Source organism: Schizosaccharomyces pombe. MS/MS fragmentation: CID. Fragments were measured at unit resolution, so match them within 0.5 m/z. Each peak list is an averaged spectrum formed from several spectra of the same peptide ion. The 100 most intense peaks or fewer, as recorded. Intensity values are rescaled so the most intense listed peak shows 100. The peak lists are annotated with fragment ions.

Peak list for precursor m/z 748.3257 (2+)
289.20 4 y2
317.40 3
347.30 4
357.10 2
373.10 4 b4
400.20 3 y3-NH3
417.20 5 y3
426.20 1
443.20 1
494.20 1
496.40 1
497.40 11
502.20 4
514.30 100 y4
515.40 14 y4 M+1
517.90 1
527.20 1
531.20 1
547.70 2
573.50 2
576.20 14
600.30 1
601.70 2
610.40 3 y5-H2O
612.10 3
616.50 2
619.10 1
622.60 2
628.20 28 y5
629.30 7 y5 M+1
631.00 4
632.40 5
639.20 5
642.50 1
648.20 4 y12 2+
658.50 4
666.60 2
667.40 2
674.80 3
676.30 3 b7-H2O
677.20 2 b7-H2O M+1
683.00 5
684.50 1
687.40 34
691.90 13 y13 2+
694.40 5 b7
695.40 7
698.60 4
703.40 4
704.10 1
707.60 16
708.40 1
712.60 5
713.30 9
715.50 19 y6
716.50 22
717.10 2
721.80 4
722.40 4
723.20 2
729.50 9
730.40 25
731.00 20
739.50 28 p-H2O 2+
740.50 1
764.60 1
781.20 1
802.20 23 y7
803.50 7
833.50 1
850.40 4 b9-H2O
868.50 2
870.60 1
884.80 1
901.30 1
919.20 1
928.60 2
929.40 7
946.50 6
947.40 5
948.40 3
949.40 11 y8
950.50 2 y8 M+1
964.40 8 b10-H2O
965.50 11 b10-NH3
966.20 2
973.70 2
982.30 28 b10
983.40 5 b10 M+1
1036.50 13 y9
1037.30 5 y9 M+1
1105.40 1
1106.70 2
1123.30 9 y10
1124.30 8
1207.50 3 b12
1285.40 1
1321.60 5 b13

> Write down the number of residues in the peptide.
It contains 14 residues.

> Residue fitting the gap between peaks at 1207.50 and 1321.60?
The gap amounts to 114.10; the matching residue is asparagine (N) at residue mass 114.04.

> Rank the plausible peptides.
1) ISGDSSM[Oxidation]SSNPQNR 99%

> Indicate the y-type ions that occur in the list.
y2, y3, y4, y5, y6, y7, y8, y9, y10, y12 and y13.

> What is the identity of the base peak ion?
m/z 514.30 is labelled y4, which refers to the last 4 residues (PQNR), charge 1+.

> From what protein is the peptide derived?
Succinate-semialdehyde dehydrogenase [NADP(+)] 1 (ssd1, Q9US47), residues 139 to 152.